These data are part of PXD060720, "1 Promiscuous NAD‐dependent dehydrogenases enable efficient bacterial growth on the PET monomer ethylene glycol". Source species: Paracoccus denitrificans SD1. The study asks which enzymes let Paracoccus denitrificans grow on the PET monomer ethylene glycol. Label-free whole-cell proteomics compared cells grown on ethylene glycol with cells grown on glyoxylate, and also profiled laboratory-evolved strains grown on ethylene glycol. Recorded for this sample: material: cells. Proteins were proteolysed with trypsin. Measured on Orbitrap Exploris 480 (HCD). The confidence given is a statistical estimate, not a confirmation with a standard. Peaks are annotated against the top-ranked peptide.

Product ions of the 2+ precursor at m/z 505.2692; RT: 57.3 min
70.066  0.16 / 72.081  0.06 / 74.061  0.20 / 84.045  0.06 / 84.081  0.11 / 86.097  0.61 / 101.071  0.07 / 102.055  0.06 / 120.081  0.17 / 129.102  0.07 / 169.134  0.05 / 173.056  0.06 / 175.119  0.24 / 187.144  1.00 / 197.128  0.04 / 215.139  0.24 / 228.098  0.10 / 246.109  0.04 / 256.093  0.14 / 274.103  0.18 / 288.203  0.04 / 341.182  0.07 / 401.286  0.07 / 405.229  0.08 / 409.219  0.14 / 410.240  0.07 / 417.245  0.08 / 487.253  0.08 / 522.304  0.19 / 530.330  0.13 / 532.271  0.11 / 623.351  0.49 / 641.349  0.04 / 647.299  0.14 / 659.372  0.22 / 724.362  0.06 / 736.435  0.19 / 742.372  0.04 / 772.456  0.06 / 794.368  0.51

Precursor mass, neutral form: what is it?
1008.524 Da. Working: subtract the proton mass 1.00728 from the m/z, then multiply by 2.

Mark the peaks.
175.119 -> y1 +R, 409.219 -> y3 +SF, 522.304 -> y4 +L, 623.351 -> y5 +T, 736.435 -> y6 +L, 173.056 -> b2 +DG, 274.103 -> b3 +T, 410.240 -> y7-H2O²⁺, 256.093 -> b3-H2O, 246.109 -> a3, 74.061 -> T immonium, 86.097 -> L/I immonium, 120.081 -> F immonium

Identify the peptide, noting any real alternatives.
DGTLTLSFR, probability 99%
Likely interfering peptide: KEAGTPGTLEELIR [z=3] - 288.203 -> y2, 401.286 -> y3, 487.253 -> b5, 530.330 -> y4, 659.372 -> y5, 742.372 -> b8, 772.456 -> y6